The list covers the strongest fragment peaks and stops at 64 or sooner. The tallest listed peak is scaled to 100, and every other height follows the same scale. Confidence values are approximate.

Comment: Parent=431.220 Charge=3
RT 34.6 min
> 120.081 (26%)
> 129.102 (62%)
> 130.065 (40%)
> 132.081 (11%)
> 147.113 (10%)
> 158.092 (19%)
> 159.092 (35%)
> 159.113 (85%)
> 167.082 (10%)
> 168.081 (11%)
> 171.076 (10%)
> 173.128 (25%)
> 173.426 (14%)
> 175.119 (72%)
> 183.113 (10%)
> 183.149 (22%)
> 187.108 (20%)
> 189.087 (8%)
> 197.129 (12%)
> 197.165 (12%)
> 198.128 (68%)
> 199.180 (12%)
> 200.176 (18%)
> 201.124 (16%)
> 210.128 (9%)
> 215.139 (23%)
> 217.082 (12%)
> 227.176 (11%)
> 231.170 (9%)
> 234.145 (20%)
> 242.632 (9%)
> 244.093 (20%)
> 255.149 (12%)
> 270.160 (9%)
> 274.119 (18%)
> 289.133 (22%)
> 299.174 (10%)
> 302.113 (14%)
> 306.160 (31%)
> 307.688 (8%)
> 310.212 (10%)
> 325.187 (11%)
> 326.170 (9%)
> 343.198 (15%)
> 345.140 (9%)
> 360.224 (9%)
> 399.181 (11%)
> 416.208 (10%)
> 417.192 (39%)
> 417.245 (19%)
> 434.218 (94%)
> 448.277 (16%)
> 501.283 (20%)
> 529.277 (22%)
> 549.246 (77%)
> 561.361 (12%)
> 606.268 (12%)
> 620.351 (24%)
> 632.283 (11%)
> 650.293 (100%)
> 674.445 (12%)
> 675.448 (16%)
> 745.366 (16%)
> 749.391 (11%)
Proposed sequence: KVDWLTDQMR
Confidence in the match: very high
Competing matches: none found
Modified residues: none; Monoisotopic mass: 1290.6391 Da; Stretches of unproven order: K1-D3
What each peak is:
175.119	y1
306.160	y2
434.218	y3
549.246	y4
650.293	y5
343.198	b3
529.277	b4
158.092	y1-17
289.133	y2-17
416.208	y3-18
417.192	y3-17
632.283	y5-18
745.366	y6-18
325.187	b3-18
326.170	b3-17
200.176	a2
501.283	a4
189.087	int TD-28
197.129	int LT-18
215.139	int LT
217.082	int TD
244.093	int DQ
274.119	int DW-28
302.113	int DW
345.140	int TDQ
159.092	imm W

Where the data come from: For digestion, trypsin was used. Data were collected with HCD fragmentation on Orbitrap Fusion.